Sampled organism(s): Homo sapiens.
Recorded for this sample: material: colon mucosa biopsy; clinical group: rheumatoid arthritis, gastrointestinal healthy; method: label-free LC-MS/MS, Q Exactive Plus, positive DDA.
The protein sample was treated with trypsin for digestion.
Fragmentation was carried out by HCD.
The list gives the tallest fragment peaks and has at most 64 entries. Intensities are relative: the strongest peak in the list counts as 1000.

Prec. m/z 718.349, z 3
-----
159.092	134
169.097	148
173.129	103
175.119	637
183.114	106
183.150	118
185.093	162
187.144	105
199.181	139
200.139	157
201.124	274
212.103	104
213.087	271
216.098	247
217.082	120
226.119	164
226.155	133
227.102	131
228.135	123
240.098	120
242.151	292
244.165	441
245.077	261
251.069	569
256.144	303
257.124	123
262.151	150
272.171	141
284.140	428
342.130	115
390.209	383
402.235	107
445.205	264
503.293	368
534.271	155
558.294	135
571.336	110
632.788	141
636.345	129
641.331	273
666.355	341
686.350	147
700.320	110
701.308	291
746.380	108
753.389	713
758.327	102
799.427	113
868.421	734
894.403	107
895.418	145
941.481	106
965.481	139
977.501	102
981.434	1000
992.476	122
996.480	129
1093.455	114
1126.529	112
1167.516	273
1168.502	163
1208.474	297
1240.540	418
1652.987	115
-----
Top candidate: TSQQLQLIDEQDSYIQSR selected as M+1 [probable, 85%] / other [unlikely, 15%]
Elemental formula: C90H146N26O35; Theoretical neutral mass: 2151.0444 Da; Cleavages seen: 13 of 17; Protein match: Syntaxin-5 (STX5, Q13190); Protein's organism: Homo sapiens; Precursor neutral mass: 2152.025 Da (M+1 peak)
Assignments:
175.119	y1
262.151	y2
390.209	y3
445.205	b4
503.293	y4
558.294	b5
666.355	y5
686.350	b6
753.389	y6
799.427	b7
868.421	y7
996.480	y8
1240.540	y10